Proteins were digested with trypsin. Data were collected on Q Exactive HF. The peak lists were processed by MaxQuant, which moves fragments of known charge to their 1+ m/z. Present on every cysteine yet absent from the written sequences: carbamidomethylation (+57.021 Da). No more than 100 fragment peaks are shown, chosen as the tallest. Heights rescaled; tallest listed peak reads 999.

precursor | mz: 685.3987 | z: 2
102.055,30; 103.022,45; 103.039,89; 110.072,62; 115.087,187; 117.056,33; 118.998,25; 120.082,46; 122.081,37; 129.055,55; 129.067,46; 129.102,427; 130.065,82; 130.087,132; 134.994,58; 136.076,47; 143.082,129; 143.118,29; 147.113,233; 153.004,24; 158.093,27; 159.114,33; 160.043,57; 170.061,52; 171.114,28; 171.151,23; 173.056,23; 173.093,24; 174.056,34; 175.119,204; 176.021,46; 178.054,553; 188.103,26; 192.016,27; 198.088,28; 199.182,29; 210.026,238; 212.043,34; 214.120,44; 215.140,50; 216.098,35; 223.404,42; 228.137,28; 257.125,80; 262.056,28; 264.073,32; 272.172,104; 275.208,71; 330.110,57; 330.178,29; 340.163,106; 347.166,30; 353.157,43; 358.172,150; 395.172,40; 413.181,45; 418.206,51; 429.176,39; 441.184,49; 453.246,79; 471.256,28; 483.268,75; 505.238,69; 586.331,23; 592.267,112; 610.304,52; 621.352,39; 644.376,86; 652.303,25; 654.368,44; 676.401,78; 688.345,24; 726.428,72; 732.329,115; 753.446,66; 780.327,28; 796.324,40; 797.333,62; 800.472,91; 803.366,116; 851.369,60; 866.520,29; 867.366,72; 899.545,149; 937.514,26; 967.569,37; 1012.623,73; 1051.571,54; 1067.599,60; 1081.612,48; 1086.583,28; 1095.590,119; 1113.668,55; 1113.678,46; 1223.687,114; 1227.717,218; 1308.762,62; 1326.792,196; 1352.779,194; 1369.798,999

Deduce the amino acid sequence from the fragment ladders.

The neutral mass calculated from the precursor m/z 685.3987 and charge 2+ is 1368.783 Da.

Start at 19.018 (water plus a proton) and follow the y series from the C-terminus:
y1 147.113: +128.095 = K
y2 275.208: +128.095 = K
y? 644.376: +369.168 = a gap that this step does not resolve
y? 800.472: +156.096 = R
y? 899.545: +99.073 = V
y? 1012.623: +113.078 = L/I
y? 1113.678: +101.055 = T
y? 1227.717: +114.039 = N
Remaining mass between the last y ion and MH+: 142.07 = tentatively A + A

With a proton (1.007) as the starting point, the b ladder from the N-terminus reads:
b? 143.082: +142.075 = tentatively A + A
b? 257.125: +114.043 = N
b? 358.172: +101.047 = T
b? 471.256: +113.084 = L/I
b? 726.428: +255.172 = maybe R + V; order not shown
b? 937.514: +211.086 = maybe N + P; order not shown
b? 1095.590: +158.076 = maybe A + S, or G + T; order not shown
b? 1223.687: +128.097 = K
Step from the last b ion to MH+ less water: 128.09 = K

These steps get as far as <gap 142.075>NTLVR<gap 211.086><gap 158.076>KK, leaving the gaps open. Mass does not tell L from I, so L stands for either.

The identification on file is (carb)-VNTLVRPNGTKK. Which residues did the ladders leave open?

(carb)-V accounts for the 142.075 gap (calc. 142.074).
PN accounts for the 211.086 gap (calc. 211.096).
GT accounts for the 158.076 gap (calc. 158.069).
The peptide's calculated mass is 1368.784 Da.

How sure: fairly confident
Ion assignments:
precursor	1369.798
y1-H2O	129.102
y1	147.113
y11	1227.717
a1	115.087
b3	358.172
y8	899.545
y1-NH3	130.087
b1	143.082
b10	1095.590
b11	1223.687
b3-H2O	340.163
y7	800.472
y6	644.376
b2	257.125
b4-H2O	453.246
y9	1012.623
b6	726.428
y2	275.208
a10	1067.599
y10	1113.678
a3	330.178
b4	471.256
b8	937.514